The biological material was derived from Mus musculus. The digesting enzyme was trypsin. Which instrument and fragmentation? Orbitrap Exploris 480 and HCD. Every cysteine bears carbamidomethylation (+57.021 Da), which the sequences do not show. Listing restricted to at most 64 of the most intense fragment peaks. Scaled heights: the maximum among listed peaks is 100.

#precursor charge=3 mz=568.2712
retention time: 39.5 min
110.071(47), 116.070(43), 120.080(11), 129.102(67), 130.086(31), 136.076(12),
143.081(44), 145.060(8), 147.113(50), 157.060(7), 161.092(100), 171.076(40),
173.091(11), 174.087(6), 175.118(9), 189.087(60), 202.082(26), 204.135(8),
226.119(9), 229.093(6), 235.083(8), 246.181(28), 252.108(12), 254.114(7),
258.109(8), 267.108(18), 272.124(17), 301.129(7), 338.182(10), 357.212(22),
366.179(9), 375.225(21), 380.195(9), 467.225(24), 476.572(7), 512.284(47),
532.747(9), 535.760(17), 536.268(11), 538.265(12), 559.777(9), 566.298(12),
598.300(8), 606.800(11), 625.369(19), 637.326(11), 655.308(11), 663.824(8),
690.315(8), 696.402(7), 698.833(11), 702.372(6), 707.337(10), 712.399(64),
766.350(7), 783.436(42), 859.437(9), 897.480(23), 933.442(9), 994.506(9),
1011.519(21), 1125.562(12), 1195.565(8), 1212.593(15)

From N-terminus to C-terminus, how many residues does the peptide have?
Number of residues: 16.

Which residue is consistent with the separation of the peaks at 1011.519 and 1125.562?
Gap of 114.043 observed, consistent with residue mass 114.043 for asparagine (N).

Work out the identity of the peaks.
147.11 → y1
246.18 → y2
375.23 → y3
512.28 → y4
625.37 → y5
712.40 → y6
783.44 → y7
897.48 → y8
1011.52 → y9
1125.56 → y10
1212.59 → y11
606.80 → y11²⁺
663.82 → y12²⁺
707.34 → y13²⁺
189.09 → b2
129.10 → y1-H2O
130.09 → y1-NH3
357.21 → y3-H2O
994.51 → y9-NH3
1195.57 → y11-NH3
655.31 → y12-NH3²⁺
698.83 → y13-NH3²⁺
171.08 → b2-H2O
272.12 → b3-H2O
161.09 → a2
174.09 → int. SN-CO
202.08 → int. SN
229.09 → int. NN
267.11 → int. HE
338.18 → int. SLH
366.18 → int. HEV
380.20 → int. LHE
467.23 → int. SLHE
110.07 → imm H

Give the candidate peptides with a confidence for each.
1) TSTSNSNNNASLHEVK 0.99